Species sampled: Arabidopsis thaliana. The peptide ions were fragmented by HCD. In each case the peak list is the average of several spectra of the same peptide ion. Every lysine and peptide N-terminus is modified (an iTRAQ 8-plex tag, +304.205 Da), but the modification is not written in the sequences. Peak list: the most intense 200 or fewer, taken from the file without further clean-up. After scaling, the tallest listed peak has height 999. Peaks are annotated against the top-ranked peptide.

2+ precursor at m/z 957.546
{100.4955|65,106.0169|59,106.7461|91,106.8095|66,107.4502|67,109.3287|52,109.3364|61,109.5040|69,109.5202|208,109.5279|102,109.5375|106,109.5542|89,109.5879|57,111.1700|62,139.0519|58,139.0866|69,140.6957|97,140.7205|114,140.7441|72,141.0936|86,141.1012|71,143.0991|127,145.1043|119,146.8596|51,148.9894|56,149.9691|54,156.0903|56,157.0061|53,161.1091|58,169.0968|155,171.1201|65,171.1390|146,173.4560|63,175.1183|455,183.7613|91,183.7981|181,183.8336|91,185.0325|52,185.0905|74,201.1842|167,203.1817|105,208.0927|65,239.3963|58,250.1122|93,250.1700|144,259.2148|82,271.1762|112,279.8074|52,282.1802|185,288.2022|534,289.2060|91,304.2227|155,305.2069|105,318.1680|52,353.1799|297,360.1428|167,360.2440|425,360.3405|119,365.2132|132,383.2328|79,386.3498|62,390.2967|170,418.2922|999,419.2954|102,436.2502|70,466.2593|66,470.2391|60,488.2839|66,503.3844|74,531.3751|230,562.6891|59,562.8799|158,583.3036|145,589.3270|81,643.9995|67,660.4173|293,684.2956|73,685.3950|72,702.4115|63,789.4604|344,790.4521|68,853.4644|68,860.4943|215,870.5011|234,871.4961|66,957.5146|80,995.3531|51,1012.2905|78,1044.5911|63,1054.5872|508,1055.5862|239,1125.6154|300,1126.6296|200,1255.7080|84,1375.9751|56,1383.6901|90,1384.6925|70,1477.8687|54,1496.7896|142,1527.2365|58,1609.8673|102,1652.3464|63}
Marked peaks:
mz,ion
175.1183,y1
288.2022,y2
488.2839,y4
589.3270,y5
702.4115,y6
870.5011,y8
1054.5872,y10
1125.6154,y11
1383.6901,y13
1496.7896,y14
418.2922,b1
531.3751,b2
660.4173,b3
789.4604,b4
860.4943,b5
1044.5911,b7
271.1762,y2-NH3
685.3950,y6-NH3
853.4644,y8-NH3
390.2967,a1
503.3844,a2
141.1012,int AP-CO
169.0968,int AP
185.0905,int PS
282.1802,int PAL
353.1799,int APSP
383.2328,int PALT
466.2593,int PSPAL
583.3036,int PALTAE
305.2069,whole tag
289.2060,y2 iso1
419.2954,b1 iso1
790.4521,b4 iso1
871.4961,y8 iso1
1055.5862,y10 iso1
1126.6296,y11 iso1
1384.6925,y13 iso1
Possible identities:
- LLEEAPSPALTAELR (confidence 0.99)
PTMs: only the fixed ones; Chemical formula: C78[13C]7H144N21[15N]O27; Bond coverage: 11 of 14; Protein match: Biotin carboxylase, chloroplastic (CAC2, O04983); Location: 310-324; Protein's organism: Arabidopsis thaliana; Order not fixed by the main ion series: P6-S7, P8-A9, A12-E13